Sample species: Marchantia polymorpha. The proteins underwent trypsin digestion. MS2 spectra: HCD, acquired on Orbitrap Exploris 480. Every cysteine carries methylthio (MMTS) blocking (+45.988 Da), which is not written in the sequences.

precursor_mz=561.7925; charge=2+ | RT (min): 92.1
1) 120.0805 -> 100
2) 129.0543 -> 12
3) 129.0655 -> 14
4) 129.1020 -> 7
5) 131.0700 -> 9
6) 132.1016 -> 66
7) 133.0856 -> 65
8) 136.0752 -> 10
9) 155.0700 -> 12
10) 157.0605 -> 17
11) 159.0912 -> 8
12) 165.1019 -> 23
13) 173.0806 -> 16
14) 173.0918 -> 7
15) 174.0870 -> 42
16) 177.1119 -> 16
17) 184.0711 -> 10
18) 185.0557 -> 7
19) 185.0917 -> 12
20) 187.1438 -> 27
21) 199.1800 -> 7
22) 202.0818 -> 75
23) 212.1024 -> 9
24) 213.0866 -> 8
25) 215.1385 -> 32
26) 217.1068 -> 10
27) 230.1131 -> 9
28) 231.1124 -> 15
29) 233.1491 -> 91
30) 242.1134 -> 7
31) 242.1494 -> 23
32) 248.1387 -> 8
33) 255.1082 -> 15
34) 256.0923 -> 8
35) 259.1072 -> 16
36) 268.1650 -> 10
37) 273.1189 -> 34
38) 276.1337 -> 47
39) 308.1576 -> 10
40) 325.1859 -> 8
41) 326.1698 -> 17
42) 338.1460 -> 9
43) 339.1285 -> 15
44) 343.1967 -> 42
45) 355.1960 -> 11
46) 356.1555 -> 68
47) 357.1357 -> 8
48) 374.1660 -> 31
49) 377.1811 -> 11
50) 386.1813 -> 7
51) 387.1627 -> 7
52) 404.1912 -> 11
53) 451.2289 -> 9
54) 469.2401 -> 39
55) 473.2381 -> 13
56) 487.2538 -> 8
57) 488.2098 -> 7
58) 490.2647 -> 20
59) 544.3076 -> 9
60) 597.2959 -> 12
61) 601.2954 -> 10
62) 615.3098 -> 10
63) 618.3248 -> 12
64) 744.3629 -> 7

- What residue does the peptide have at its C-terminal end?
  L/I, leucine or isoleucine.

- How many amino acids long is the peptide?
  The peptide is 10 residues long.

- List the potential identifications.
  NSATIQFQTL, probability 99%

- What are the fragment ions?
  immonium F (120.0805) | y(1) (132.1016) | int. AT (173.0918) | a(2) (174.0870) | b(2)-18 (184.0711) | b(2)-17 (185.0557) | b(2) (202.0818) | int. QT-18 (212.1024) | y(2)-18 (215.1385) | int. QT (230.1131) | y(2) (233.1491) | int. IQ (242.1494) | int. QF-28 (248.1387) | b(3)-18 (255.1082) | b(3)-17 (256.0923) | b(3) (273.1189) | int. QF (276.1337) | y(3)-18 (343.1967) | b(4)-18 (356.1555) | b(4)-17 (357.1357) | b(4) (374.1660) | int. FQT (377.1811) | int. QFQ (404.1912) | b(5)-18 (469.2401) | b(5) (487.2538) | y(4)-18 (490.2647) | b(6)-18 (597.2959) | b(6) (615.3098) | y(5)-18 (618.3248) | b(7)-18 (744.3629)